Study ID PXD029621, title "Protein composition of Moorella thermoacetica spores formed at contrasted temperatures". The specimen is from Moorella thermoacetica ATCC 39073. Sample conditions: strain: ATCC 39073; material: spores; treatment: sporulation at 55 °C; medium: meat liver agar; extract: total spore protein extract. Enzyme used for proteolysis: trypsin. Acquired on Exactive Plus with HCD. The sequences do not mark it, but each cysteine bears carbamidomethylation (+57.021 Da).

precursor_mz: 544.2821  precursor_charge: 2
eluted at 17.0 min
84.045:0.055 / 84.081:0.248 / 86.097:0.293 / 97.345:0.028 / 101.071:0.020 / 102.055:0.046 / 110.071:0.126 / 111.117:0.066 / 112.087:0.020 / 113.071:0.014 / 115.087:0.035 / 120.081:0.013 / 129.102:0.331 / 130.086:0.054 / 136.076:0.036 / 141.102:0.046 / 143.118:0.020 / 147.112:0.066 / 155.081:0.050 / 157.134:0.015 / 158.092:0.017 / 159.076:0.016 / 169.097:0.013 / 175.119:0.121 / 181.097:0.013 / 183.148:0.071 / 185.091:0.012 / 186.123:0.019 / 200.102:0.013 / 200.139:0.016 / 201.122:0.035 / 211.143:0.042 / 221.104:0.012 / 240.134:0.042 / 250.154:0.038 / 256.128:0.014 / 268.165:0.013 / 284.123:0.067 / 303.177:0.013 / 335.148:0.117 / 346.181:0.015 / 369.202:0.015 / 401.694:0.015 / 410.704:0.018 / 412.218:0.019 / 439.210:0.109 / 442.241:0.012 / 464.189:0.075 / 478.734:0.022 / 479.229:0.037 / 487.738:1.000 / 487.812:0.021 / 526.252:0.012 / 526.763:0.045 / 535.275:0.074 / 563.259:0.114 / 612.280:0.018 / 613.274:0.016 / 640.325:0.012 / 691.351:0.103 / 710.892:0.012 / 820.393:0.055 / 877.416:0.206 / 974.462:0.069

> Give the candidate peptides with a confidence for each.
- LPGEKVECR	secure, 99%

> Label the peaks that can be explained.
- 175.119: y1
- 335.148: y2
- 464.189: y3
- 563.259: y4
- 691.351: y5
- 346.181: y5++
- 820.393: y6
- 410.704: y6++
- 877.416: y7
- 439.210: y7++
- 974.462: y8
- 487.738: y8++
- 211.143: b2
- 268.165: b3
- 158.092: y1-NH3
- 401.694: y6-H2O++
- 478.734: y8-H2O++
- 479.229: y8-NH3++
- 250.154: b3-H2O
- 183.148: a2
- 535.275: p-H2O++
- 155.081: internal PG
- 284.123: internal PGE
- 412.218: internal PGEK
- 640.325: internal PGEKVE
- 84.045: E-H2O immonium
- 84.081: K-NH3 immonium
- 86.097: L/I immonium
- 102.055: E immonium
- 112.087: R-NH3 immonium